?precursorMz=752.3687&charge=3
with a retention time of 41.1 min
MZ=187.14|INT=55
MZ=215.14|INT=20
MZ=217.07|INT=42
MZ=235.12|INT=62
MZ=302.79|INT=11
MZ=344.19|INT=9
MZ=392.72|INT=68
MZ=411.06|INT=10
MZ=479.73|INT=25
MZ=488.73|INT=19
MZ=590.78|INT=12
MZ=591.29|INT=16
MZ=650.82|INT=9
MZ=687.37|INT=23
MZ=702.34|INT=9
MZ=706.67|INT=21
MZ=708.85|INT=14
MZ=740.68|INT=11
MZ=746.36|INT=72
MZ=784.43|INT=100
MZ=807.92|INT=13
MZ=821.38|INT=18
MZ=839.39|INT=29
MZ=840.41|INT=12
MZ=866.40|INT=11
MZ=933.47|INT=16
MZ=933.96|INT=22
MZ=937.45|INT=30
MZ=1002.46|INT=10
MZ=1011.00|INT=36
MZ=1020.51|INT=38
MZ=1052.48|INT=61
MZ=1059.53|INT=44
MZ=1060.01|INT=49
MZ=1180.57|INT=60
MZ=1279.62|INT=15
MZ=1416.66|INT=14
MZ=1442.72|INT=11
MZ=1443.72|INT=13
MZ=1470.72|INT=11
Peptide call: HPGSFDVVHVKDANGNSFATR, probability 90%
Modified residues: none | Formula: C98H147N31O31 | Precursor error: -1.6 ppm | Share of listed intensity explained: 50% | Cleavages seen: 9 of 20 | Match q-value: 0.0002 | Protein match: Small ribosomal subunit protein eS4 (Rps4x, P62702) | Protein positions: 201-221 | Protein's organism: Mus musculus | Order taken from the database: G3-D6, N14-R21
Labelled peaks: {"b2": 235.12, "b9-H2O^2": 479.73, "b9^2": 488.73, "y11^2": 590.78, "y11^2 isotope": 591.29, "b12-H2O^2": 650.82, "y13^2": 708.85, "p-H2O^3": 746.36, "y15^2": 807.92, "b8-H2O": 821.38, "b8": 839.39, "y8": 866.40, "y9": 937.45, "y19-NH3^2": 1002.46, "y19^2": 1011.00, "y10": 1052.48, "y20^2": 1059.53, "y11": 1180.57, "y12": 1279.62}

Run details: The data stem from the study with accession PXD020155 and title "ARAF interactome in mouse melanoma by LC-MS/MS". Source species: Mus musculus. Conditions of this sample: strain: NRAS-mutated mouse melanoma cells; material: cultured melanoma cells; medium: HAM F-12 with 10% fetal bovine serum; extract: anti-ARAF immunoprecipitation, on-bead tryptic digest. The protein sample was treated with trypsin for digestion. Precursors were fragmented using HCD; instrument: Q Exactive HF-X.